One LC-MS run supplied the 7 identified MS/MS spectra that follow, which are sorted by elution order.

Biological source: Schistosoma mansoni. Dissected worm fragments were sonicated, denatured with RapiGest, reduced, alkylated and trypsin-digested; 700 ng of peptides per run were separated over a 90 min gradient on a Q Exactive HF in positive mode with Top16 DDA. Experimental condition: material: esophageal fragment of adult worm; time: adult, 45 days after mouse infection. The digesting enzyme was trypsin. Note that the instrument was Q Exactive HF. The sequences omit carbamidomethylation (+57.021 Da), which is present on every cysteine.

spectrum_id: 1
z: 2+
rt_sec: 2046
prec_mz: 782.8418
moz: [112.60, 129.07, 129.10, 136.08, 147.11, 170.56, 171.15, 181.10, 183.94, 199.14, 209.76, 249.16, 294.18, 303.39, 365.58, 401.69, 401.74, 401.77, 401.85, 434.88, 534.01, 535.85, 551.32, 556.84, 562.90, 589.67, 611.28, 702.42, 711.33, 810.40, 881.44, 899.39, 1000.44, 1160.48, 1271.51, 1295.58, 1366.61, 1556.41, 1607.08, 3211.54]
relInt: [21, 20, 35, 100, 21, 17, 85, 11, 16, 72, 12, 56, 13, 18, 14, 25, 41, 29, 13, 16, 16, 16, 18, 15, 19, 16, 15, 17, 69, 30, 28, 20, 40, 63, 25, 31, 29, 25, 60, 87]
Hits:
1. IYQCTDCQTTFK - high, 90%
Fragment annotation: y(1) at 147.11; y(2) at 294.18; y(7) at 899.39; y(8) at 1000.44; y(9) at 1160.48; b(10) at 1271.51; y(1)-H2O at 129.10; a(2) at 249.16; immonium Y at 136.08

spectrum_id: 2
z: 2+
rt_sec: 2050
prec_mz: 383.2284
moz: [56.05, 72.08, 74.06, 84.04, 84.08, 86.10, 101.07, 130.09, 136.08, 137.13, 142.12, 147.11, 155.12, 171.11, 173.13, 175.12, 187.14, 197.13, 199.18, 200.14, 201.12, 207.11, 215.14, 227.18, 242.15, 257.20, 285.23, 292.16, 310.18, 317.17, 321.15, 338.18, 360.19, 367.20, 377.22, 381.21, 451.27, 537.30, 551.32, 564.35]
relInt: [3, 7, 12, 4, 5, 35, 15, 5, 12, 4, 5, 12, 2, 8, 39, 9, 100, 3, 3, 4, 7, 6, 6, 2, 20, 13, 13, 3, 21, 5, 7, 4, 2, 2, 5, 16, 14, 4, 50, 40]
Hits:
1. TIGIAYK - very high, 98%
Fragment annotation: y(1) at 147.11; y(2) at 310.18; y(3) at 381.21; y(5) at 551.32; b(2) at 215.14; y(1)-NH3 at 130.09; y(2)-H2O at 292.16; b(2)-H2O at 197.13; a(1) at 74.06; a(2) at 187.14; internal IG at 171.11; internal GIA at 242.15; immonium K-NH3 at 84.08; immonium L/I at 86.10; immonium Y at 136.08

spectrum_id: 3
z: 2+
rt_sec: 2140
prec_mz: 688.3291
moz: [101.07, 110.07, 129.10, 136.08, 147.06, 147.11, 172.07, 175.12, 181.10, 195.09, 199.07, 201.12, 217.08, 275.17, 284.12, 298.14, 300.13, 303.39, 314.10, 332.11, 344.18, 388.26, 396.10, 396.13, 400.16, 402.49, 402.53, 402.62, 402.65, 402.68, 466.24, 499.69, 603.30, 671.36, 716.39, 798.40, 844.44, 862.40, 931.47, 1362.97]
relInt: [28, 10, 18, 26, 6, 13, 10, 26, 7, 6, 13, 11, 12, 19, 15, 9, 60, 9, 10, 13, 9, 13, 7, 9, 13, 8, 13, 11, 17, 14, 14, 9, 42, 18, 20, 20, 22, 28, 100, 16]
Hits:
1. DTDISQLHYQR - very high, 99%
Fragment annotation: y(1) at 175.12; y(3) at 466.24; y(4) at 603.30; y(5) at 716.39; y(6) at 844.44; y(7) at 931.47; b(2) at 217.08; b(3) at 332.11; b(2)-H2O at 199.07; b(3)-H2O at 314.10; internal IS at 201.12; immonium Q at 101.07; immonium H at 110.07; immonium Y at 136.08

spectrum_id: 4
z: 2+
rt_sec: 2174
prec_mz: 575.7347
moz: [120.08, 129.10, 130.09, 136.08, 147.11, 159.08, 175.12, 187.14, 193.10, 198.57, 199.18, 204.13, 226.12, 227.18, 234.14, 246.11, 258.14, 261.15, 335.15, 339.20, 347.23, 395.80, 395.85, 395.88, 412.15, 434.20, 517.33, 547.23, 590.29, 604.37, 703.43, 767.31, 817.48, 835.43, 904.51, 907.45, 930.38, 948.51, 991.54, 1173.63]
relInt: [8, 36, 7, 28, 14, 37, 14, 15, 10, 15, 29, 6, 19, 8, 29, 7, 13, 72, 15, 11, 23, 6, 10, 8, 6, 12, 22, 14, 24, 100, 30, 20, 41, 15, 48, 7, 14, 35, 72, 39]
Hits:
1. GYYGYPDCR - high, 90%
Fragment annotation: y(1) at 175.12; y(2) at 335.15; y(4) at 547.23; y(6) at 767.31; y(7) at 930.38; a(2) at 193.10; immonium Y at 136.08
Probably co-isolated: SASSNVSGILSK, 2+, precursor 575.31. Ions: y(1) at 147.11; b(2) at 159.08; y(2) at 234.14; b(3) at 246.11; y(3) at 347.23; y(5) at 517.33; y(6) at 604.37; y(7) at 703.43; y(8) at 817.48; y(9) at 904.51; y(10) at 991.54

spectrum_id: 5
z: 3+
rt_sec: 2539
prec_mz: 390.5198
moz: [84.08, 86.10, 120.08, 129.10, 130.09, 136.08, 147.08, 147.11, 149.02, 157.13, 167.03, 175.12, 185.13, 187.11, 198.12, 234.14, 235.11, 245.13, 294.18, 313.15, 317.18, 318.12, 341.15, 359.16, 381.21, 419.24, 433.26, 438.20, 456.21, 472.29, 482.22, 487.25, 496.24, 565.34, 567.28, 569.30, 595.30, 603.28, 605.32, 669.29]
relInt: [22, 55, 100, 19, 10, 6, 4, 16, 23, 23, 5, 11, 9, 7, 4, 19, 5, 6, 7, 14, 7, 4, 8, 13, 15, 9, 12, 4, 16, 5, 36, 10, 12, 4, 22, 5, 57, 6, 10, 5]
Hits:
1. KDDPFADFSK - very high, 99%
Fragment annotation: y(1) at 147.11; y(2) at 234.14; y(3) at 381.21; y(4) at 496.24; y(5) at 567.28; b(3) at 359.16; b(4) at 456.21; b(5) at 603.28; y(1)-H2O at 129.10; y(1)-NH3 at 130.09; b(3)-H2O at 341.15; b(4)-H2O at 438.20; immonium K-NH3 at 84.08; immonium F at 120.08

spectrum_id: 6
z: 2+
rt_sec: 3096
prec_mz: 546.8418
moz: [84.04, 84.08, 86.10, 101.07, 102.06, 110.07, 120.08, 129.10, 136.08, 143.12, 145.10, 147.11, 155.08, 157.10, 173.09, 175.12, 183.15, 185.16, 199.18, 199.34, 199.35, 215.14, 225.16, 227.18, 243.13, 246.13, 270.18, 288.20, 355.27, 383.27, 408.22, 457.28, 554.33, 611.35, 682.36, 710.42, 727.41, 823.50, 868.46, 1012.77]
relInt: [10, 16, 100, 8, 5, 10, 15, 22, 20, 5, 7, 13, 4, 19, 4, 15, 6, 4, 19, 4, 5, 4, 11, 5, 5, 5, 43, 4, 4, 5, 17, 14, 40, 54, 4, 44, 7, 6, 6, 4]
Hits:
1. GVLLVGPPGVGK - very high, 99%
Fragment annotation: y(1) at 147.11; y(5) at 457.28; y(6) at 554.33; y(7) at 611.35; y(8) at 710.42; y(9) at 823.50; b(2) at 157.10; b(3) at 270.18; b(4) at 383.27; a(2) at 129.10; a(4) at 355.27; internal GP at 155.08; internal LL-CO at 199.18; internal LL at 227.18; internal PPGVG at 408.22; immonium K-NH3 at 84.08; immonium L/I at 86.10

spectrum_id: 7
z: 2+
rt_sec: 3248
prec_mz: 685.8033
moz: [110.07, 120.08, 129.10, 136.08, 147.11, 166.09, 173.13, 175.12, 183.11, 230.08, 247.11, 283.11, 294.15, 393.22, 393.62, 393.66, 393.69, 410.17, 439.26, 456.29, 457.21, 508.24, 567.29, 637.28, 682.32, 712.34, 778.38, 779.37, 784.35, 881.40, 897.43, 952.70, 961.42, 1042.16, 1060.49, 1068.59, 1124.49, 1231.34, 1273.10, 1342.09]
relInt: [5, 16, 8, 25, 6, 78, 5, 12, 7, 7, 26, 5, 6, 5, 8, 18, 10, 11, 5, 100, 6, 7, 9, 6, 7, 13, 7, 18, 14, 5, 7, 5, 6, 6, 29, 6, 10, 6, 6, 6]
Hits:
1. VM[+15.9949]YLFEDYM[+15.9949]K - very high, 99%
Fragment annotation: y(1) at 147.11; y(2) at 294.15; y(3) at 457.21; y(7) at 961.42; y(8) at 1124.49; b(2) at 247.11; b(3) at 410.17; y(1)-H2O at 129.10; y(4)-CH4SO at 508.24; y(5)-CH4SO at 637.28; y(6)-CH4SO at 784.35; y(7)-CH4SO at 897.43; y(8)-CH4SO at 1060.49; b(2)-CH4SO at 183.11; immonium F at 120.08; immonium Y at 136.08